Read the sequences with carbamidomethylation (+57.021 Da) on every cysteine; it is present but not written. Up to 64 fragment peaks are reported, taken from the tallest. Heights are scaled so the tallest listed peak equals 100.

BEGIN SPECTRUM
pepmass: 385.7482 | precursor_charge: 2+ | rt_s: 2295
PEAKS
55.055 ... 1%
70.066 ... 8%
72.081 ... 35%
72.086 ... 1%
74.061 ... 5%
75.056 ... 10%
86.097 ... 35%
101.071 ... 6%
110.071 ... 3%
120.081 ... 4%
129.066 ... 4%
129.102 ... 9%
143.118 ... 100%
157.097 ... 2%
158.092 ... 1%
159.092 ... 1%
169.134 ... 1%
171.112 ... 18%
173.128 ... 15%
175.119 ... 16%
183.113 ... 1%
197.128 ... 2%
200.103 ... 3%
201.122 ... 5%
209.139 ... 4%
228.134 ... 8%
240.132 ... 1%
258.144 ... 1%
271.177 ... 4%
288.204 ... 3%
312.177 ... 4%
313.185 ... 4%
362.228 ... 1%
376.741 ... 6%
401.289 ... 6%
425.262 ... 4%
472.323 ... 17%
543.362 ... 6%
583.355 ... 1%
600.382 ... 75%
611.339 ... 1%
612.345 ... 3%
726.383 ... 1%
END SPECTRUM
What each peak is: 86.10 -> L/I immonium, 101.07 -> GA-CO internal, 129.07 -> GA internal, 143.12 -> a2, 158.09 -> y1-NH3, 171.11 -> b2, 175.12 -> y1, 200.10 -> GAA internal, 228.13 -> b3, 271.18 -> y2-NH3, 288.20 -> y2, 313.19 -> IGAA internal, 376.74 -> p-H2O^2, 401.29 -> y3, 472.32 -> y4, 543.36 -> y5, 583.36 -> y6-NH3, 600.38 -> y6
Peptide: GIGAALLR
Posterior probability: 99%
Modifications: none
Error: +1.1 ppm
Explained intensity: 72%
Backbone bonds with an ion: 6 of 7
Stretches of unproven order: G1-I2

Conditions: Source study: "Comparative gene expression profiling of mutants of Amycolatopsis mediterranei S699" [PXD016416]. Sample organism: Amycolatopsis mediterranei S699. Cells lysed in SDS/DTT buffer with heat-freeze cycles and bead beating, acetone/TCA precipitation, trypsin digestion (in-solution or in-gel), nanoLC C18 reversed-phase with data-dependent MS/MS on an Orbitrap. The sample: material: cells. Proteins were digested with trypsin. Spectra from Q Exactive.